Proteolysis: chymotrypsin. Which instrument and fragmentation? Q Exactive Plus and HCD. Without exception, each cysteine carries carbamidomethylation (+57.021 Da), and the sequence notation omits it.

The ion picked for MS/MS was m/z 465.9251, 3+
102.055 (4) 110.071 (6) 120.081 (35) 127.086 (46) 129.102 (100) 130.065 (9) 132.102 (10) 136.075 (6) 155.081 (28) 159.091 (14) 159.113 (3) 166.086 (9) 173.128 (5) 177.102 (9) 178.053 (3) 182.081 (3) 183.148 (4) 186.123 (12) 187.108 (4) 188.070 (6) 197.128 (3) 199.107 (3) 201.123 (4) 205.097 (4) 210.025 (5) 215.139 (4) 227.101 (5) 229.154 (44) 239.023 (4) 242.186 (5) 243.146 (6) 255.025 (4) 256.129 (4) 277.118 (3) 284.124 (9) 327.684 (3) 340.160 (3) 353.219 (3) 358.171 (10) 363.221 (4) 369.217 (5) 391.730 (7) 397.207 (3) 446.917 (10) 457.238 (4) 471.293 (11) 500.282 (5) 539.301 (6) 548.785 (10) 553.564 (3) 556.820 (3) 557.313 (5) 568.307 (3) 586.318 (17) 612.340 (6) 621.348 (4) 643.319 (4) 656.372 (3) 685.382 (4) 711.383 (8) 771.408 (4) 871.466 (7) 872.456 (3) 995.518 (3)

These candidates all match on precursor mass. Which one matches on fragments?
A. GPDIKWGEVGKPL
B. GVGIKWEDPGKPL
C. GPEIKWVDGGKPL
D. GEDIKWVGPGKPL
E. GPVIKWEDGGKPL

Candidate C.

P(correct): 0.99
Fragment annotation: 102.06: E immonium | 127.09: a2+ | 132.10: y1+ | 155.08: b2+ | 159.09: W immonium | 229.15: y2+ | 243.15: int(GGK) | 256.13: a3+ | 284.12: b3+ | 358.17: int(DGGK) | 397.21: b4+ | 446.92: y12+++ | 471.29: y5+ | 500.28: y9++ | 556.82: y10++ | 568.31: y6-H2O+ | 586.32: y6+ | 612.34: y11-H2O++ | 621.35: y11++ | 685.38: y7+ | 711.38: b6+ | 871.47: y8+